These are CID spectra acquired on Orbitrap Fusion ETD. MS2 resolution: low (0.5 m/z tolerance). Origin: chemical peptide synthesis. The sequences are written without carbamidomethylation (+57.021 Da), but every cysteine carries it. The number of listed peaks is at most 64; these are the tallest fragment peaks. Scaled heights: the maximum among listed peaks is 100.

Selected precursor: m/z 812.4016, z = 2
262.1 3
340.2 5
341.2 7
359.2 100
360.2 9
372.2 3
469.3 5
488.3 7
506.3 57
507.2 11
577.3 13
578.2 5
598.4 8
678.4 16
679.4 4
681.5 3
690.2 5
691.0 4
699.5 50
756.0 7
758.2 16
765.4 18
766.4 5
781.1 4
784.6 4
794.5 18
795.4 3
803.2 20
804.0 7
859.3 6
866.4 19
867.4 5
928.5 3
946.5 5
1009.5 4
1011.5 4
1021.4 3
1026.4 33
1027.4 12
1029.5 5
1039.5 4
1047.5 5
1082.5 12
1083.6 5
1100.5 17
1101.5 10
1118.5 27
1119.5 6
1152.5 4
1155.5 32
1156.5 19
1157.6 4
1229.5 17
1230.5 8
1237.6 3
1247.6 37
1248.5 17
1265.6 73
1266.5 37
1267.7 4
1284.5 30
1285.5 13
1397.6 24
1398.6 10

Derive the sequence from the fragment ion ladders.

Precursor m/z = 812.4016, charge = 2+, neutral mass = 1622.789 Da.

y ions in order from the C-terminus, measured from water plus a proton (19.018):
y2 262.1: +243.1 = a gap that fits D + K/Q, or E + N, or G + W, or R + S (order open)
y3 359.2: +97.1 = P
y4 506.3: +147.1 = F
y5 577.3: +71.0 = A
y6 678.4: +101.1 = T
y7 765.4: +87.0 = S
y8 866.4: +101.0 = T
y9 1026.4: +160.0 = C(+57.02)
y10 1155.5: +129.1 = E
y11 1284.5: +129.0 = E
y12 1397.6: +113.1 = L/I
Difference between MH+ and the last y ion: 226.2 = a gap that fits E + P, or L/I + L/I (order open)

From the N-terminus, the b series, with one proton (1.007) as its origin:
b? 340.2: +339.2 = residues left unassigned
b? 469.3: +129.1 = E
b? 598.4: +129.1 = E
b? 758.2: +159.8 = C(+57.02)
b? 859.3: +101.1 = T
b? 946.5: +87.2 = S
b? 1047.5: +101.0 = T
b? 1118.5: +71.0 = A
b? 1265.6: +147.1 = F
Subtract the last b ion from the whole peptide (MH+, less water): 340.2 = residues left unassigned

Putting the steps together: [226.2]LEECTSTAFP[243.1]. This is not a full sequence. L stands for leucine or isoleucine, which have the same mass.

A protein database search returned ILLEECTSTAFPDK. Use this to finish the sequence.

IL accounts for the 226.2 gap (calc. 226.168).
DK accounts for the 243.1 gap (calc. 243.122).
Peptide mass: 1622.786 Da (calculated).

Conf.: firm
Peak identities:
262.1,y2
359.2,y3
506.3,y4
577.3,y5
678.4,y6
765.4,y7
866.4,y8
1026.4,y9
1155.5,y10
1284.5,y11
1397.6,y12
699.5,y12^2
756.0,y13^2
340.2,b3
469.3,b4
598.4,b5
758.2,b6
859.3,b7
946.5,b8
1047.5,b9
1118.5,b10
1265.6,b11
341.2,y3-18
488.3,y4-18
928.5,b8-18
1029.5,b9-18
1100.5,b10-18
1247.6,b11-18
1237.6,a11
803.2,precursor-18^2
360.2,y3 M+1
507.2,y4 M+1
679.4,y6 M+1
766.4,y7 M+1
867.4,y8 M+1
1027.4,y9 M+1
1101.5,b10-18 M+1
1119.5,b10 M+1
1156.5,y10 M+1
1248.5,b11-18 M+1
1266.5,b11 M+1
1285.5,y11 M+1
1398.6,y12 M+1